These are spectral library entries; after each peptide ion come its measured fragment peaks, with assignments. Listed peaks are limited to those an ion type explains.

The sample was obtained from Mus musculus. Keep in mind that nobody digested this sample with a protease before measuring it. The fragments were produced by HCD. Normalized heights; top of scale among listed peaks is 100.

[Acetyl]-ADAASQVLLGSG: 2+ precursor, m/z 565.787
300.120: 100.0 = b3
145.061: 62.8 = y2-H2O
371.157: 59.4 = b4
229.082: 56.6 = b2
163.072: 44.3 = y2
315.167: 36.9 = y4-H2O
272.124: 31.4 = a3
685.316: 29.5 = b7
202.083: 27.3 = y3-H2O
220.093: 24.4 = y3
114.056: 23.4 = b1
428.251: 16.5 = y5-H2O
458.189: 16.5 = b5
216.098: 14.2 = int(SQ)
213.160: 12.4 = int(VL)
586.248: 12.0 = b6
187.072: 10.8 = int(DA)
159.077: 9.9 = int(AS)
568.237: 9.6 = b6-H2O
440.178: 8.7 = b5-H2O
333.177: 8.3 = y4
386.204: 7.8 = int(ASQV)
667.306: 6.7 = b7-H2O
171.113: 6.2 = int(LG)
199.181: 5.4 = int(LL-CO)
341.219: 5.4 = int(QVL)
287.135: 4.9 = int(ASQ)
227.176: 4.5 = int(LL)
201.087: 4.4 = a2
258.145: 4.3 = int(LGS)
228.135: 4.0 = int(QV)
258.109: 3.8 = int(DAA)
446.262: 3.6 = y5
353.146: 3.3 = b4-H2O
282.109: 3.2 = b3-H2O
240.135: 3.1 = int(LGS-H2O)
780.390: 3.1 = b8-H2O
798.401: 3.0 = b8
200.140: 2.7 = int(QV-CO)
326.244: 2.7 = int(VLL)
284.197: 2.7 = int(LLG)
Estimated probability: 99%

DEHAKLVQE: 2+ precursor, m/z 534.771
258.109: 100.0 = y2-H2O
412.735: 81.2 = y7++
259.093: 79.1 = y2-NH3
110.072: 66.2 = imm(H)
382.136: 58.3 = b3
148.061: 46.5 = y1
276.119: 40.2 = y2
453.173: 37.1 = b4
793.421: 34.8 = b7
130.050: 34.7 = y1-H2O
217.082: 33.6 = a2
687.404: 31.0 = y6
694.353: 29.1 = b6
676.342: 27.5 = b6-H2O
526.257: 23.1 = p-NH3++
404.222: 22.8 = y7-NH3++
581.268: 21.0 = b5
364.126: 20.9 = b3-H2O
228.135: 20.8 = int(VQ)
185.165: 14.7 = int(LV-CO)
245.077: 14.5 = b2
209.104: 14.5 = int(HA)
616.367: 13.9 = y5
397.214: 12.8 = b7++
267.109: 11.9 = int(EH)
461.244: 11.7 = b8++
102.056: 10.7 = imm(E)
824.463: 10.4 = y7
249.099: 10.1 = int(EH-H2O)
358.161: 8.9 = y3-NH3
477.257: 7.9 = y8++
213.160: 7.9 = int(LV)
412.292: 7.6 = int(AKLV)
452.729: 7.1 = b8-NH3++
375.188: 6.8 = y3
670.378: 6.7 = y6-NH3
468.251: 6.5 = y8-H2O++
200.140: 6.3 = int(AK)
338.675: 6.1 = b6-H2O++
921.480: 5.9 = b8
Estimated probability: 99%